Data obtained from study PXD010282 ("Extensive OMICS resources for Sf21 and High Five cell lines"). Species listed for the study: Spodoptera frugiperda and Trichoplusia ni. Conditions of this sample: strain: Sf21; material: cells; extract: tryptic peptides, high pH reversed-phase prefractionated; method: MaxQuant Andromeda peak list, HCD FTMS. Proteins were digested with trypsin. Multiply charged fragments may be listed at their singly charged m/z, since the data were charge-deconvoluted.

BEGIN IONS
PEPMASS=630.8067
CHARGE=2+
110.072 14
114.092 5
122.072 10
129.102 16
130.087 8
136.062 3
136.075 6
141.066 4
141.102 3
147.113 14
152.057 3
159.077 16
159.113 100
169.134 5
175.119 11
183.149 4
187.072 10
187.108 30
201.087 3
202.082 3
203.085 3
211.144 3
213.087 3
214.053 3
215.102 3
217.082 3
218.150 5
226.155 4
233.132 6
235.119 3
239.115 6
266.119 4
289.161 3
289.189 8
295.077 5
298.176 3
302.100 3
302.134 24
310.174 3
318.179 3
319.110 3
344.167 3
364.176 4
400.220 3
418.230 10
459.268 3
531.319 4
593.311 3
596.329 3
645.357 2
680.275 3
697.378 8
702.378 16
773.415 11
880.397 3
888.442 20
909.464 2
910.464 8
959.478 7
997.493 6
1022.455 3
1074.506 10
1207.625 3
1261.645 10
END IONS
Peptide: SVDAN[+0.9840]AGNIEAAK
How sure: 0.99
Not ruled out: none close
Error: -0.4 ppm | Bonds covered: 11 of 12 | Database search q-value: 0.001 | Protein: Protein 4.1 homolog isoform X1 (LOC118277426, A0A9R0DGM8) | Species: Spodoptera frugiperda | Observed mass: 1259.599 Da
Labelled peaks:
159.113,a2
187.108,b2
302.134,b3
888.442,y9
129.102,y1-H2O
702.378,y7
159.077,internal DA-CO
147.113,y1
773.415,y8
418.230,y4
1074.506,y11
187.072,internal DA
289.189,y3
130.087,y1-NH3
959.478,y10
218.150,y2
531.319,y5
400.220,y4-H2O
201.087,internal EA
302.100,internal DAN[+0.9840]
215.102,internal VD
645.357,y6